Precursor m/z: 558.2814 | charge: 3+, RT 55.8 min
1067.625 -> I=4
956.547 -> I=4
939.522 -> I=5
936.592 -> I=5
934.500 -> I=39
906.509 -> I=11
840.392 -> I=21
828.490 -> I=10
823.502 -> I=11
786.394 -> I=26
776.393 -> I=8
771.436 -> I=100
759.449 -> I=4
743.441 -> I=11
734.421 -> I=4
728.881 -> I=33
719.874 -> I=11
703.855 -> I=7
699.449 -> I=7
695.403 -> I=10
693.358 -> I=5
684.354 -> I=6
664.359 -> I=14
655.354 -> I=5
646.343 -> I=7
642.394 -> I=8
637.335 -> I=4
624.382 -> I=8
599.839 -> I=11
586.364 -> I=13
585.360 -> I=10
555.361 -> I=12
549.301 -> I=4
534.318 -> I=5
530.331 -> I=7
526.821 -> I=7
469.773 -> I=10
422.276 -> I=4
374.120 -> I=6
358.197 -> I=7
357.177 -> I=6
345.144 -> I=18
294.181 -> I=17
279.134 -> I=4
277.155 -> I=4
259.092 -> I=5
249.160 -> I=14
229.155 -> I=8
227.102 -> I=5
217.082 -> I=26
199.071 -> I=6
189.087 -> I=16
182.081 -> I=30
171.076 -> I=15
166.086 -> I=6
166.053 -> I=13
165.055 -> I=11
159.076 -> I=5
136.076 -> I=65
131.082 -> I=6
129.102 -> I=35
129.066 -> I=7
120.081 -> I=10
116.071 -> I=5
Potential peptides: {"TDEEMMIKSSVKKF": "99%"}
Modified residues: none
Precursor error: +0.7 ppm
Cleavages seen: 11 of 13
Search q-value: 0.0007
Protein match: Short/branched chain specific acyl-CoA dehydrogenase, mitochondrial (ACADSB, P45954)
Taxon: Homo sapiens
Precursor neutral mass: 1671.822 Da
Residues the ladder does not order: S9-V11
Fragment assignments:
mz,ion
166.09,y1
294.18,y2
422.28,y3
695.40,y6
823.50,y7
936.59,y8
1067.63,y9
534.32,y9 2+
599.84,y10 2+
664.36,y11 2+
728.88,y12 2+
786.39,y13 2+
217.08,b2
277.16,y2-NH3
655.35,y11-H2O 2+
719.87,y12-H2O 2+
199.07,b2-H2O
189.09,a2
374.12,int(DEE)
120.08,F immonium

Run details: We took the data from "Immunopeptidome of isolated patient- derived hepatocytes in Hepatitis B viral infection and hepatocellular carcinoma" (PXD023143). The sample was prepared from Homo sapiens. Conditions of this sample: extract: HLA-I bound peptides (immunoprecipitation). No digest: the peptides were measured without adding a protease. The instrument in this experiment was Orbitrap Fusion Lumos; ions were fragmented by HCD.